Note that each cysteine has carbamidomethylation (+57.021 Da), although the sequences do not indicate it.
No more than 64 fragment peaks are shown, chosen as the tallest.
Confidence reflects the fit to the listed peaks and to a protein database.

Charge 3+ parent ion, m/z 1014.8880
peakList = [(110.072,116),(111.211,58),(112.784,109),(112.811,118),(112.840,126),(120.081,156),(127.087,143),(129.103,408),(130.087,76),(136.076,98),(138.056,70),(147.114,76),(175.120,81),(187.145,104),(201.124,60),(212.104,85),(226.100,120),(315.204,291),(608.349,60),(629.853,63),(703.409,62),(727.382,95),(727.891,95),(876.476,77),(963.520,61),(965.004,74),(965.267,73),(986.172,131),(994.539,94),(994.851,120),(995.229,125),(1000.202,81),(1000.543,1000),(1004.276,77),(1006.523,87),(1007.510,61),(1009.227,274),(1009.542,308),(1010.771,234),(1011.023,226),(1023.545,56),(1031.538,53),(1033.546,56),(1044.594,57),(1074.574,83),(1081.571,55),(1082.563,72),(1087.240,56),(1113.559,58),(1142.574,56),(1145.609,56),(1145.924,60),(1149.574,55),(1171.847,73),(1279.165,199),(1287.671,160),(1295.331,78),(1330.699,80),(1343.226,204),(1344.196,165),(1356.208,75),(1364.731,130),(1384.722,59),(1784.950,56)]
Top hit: LTGMAFRVPTPNVSVVDLTCRLEK(carb)PAK
Confidence: 0.40
Close rivals: something else (0.60)
Fragment matches:
imm(F): 120.081
y1-H2O: 129.103
y1-NH3: 130.087
y1: 147.114
a2: 187.145
y2-NH3: 201.124
y3: 315.204
y10(2+): 629.853
b14-H2O(2+): 727.382
y12-H2O(2+): 727.891
b8: 876.476
b10: 1074.574
y9: 1145.609
b21-NH3(2+): 1149.574
b23(2+): 1279.165
b24-NH3(2+): 1356.208
b24(2+): 1364.731
b13: 1384.722
b17: 1784.950

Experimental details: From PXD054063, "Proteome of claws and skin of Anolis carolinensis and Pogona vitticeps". Species in the dataset: Anolis carolinensis and Pogona vitticeps. The study tests whether genes linked to claws (hair keratin homologs and epidermal differentiation complex genes EDYM1 and EDCCs) are expressed as proteins in lizard claws. Claws or claw-bearing toes and skin of the green anole and bearded dragon were compared by shotgun proteomics. Sample details: material: back skin. Digestion: trypsin. How were the spectra acquired? On Orbitrap Exploris 480, using HCD.